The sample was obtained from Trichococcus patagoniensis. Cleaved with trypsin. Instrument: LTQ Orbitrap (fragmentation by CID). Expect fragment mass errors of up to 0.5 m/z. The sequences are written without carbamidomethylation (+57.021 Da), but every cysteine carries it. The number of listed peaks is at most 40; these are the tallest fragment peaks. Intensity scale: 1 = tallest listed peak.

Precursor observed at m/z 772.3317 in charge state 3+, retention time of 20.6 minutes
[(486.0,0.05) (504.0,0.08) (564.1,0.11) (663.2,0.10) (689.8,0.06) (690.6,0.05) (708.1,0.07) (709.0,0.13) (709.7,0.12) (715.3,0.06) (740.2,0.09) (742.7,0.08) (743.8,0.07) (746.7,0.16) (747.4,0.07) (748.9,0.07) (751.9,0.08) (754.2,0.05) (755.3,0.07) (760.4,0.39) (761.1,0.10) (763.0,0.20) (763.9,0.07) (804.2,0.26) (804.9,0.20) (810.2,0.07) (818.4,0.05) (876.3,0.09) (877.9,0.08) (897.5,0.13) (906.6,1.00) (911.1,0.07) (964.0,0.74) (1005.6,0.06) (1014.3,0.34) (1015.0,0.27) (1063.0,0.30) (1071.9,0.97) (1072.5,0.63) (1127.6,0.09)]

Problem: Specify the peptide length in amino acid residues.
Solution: The peptide has 21 residues.

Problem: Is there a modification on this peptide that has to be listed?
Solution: None to report.

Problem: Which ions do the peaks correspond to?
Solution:
564.1	y5
663.2	y6
810.2	y7
689.8	y12(2+)
746.7	y13(2+)
804.2	y14(2+)
877.9	y15(2+)
906.6	y16(2+)
964.0	y17(2+)
1014.3	y18(2+)
1071.9	y19(2+)
504.0	b5
708.1	b7
709.7	b13(2+)
876.3	b16(2+)
1063.0	y19-H2O(2+)
897.5	y8 or y16-H2O(2+)

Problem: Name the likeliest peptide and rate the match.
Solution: ATDTDGFDNEHQSSFVSSENK (confidence 99%)